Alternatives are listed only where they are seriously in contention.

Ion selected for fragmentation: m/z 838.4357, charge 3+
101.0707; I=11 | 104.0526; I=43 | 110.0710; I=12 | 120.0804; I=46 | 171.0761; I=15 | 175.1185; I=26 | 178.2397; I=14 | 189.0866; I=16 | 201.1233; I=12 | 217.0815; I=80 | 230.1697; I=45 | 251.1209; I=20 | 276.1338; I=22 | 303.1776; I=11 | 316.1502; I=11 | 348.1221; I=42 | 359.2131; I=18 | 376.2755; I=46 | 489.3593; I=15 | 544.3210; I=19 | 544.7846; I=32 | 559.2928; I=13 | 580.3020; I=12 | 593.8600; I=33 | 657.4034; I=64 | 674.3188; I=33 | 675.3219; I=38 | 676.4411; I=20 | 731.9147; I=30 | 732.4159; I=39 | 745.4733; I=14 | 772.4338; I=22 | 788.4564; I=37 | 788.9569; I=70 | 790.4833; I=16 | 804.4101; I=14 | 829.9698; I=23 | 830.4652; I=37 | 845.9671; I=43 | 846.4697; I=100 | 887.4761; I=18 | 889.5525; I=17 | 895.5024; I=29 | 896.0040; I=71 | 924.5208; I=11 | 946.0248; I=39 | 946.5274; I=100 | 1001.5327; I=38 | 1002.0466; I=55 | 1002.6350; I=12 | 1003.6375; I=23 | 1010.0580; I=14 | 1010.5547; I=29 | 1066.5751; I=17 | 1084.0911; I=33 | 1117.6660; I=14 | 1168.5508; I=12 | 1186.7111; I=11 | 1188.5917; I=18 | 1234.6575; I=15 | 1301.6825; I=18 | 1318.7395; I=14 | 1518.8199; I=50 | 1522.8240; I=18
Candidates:
  TDMFQTVDLFEGK[TMT6plex]DLAAVQR - 99%
Modified residues: a TMT 6/10/11-plex tag on K13
Calculated mass: 2512.2835 Da
Precursor mass error: +0.7 ppm
Explained intensity: 45%
Bond coverage: 14 of 19
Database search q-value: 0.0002
Protein match: Transgelin (TAGLN, A0ABI8ADB1)
Protein positions: 138-157
Neutral mass: 2512.285 Da
Marked peaks:
101.0707; I=11 Q immonium | 104.0526; I=43 M immonium | 110.0710; I=12 ? | 120.0804; I=46 F immonium | 171.0761; I=15 ? | 175.1185; I=26 y1 | 178.2397; I=14 ? | 189.0866; I=16 a2 | 201.1233; I=12 ? | 217.0815; I=80 b2 | 230.1697; I=45 cleaved tag | 251.1209; I=20 ? | 276.1338; I=22 ? | 303.1776; I=11 y2 | 316.1502; I=11 internal TVD | 348.1221; I=42 b3 | 359.2131; I=18 ? | 376.2755; I=46 ? | 489.3593; I=15 ? | 544.3210; I=19 y5 | 544.7846; I=32 ? | 559.2928; I=13 ? | 580.3020; I=12 ? | 593.8600; I=33 y9(2+) | 657.4034; I=64 y6 | 674.3188; I=33 ? | 675.3219; I=38 ? | 676.4411; I=20 ? | 731.9147; I=30 y11(2+) | 732.4159; I=39 y11(2+) M+1 | 745.4733; I=14 ? | 772.4338; I=22 y7 | 788.4564; I=37 y12(2+) | 788.9569; I=70 y12(2+) M+1 | 790.4833; I=16 ? | 804.4101; I=14 ? | 829.9698; I=23 ? | 830.4652; I=37 ? | 845.9671; I=43 y13(2+) | 846.4697; I=100 ? | 887.4761; I=18 ? | 889.5525; I=17 ? | 895.5024; I=29 y14(2+) | 896.0040; I=71 ? | 924.5208; I=11 ? | 946.0248; I=39 y15(2+) | 946.5274; I=100 ? | 1001.5327; I=38 y16-17(2+) | 1002.0466; I=55 ? | 1002.6350; I=12 ? | 1003.6375; I=23 ? | 1010.0580; I=14 y16(2+) | 1010.5547; I=29 y16(2+) M+1 | 1066.5751; I=17 ? | 1084.0911; I=33 ? | 1117.6660; I=14 ? | 1168.5508; I=12 ? | 1186.7111; I=11 y9 | 1188.5917; I=18 ? | 1234.6575; I=15 ? | 1301.6825; I=18 ? | 1318.7395; I=14 ? | 1518.8199; I=50 ? | 1522.8240; I=18 ?

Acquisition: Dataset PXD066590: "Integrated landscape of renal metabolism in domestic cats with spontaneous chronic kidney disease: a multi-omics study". Species: Felis catus. Sample conditions: material: kidney medulla. Cleavage enzyme: trypsin. Acquisition was done on Orbitrap Fusion Lumos.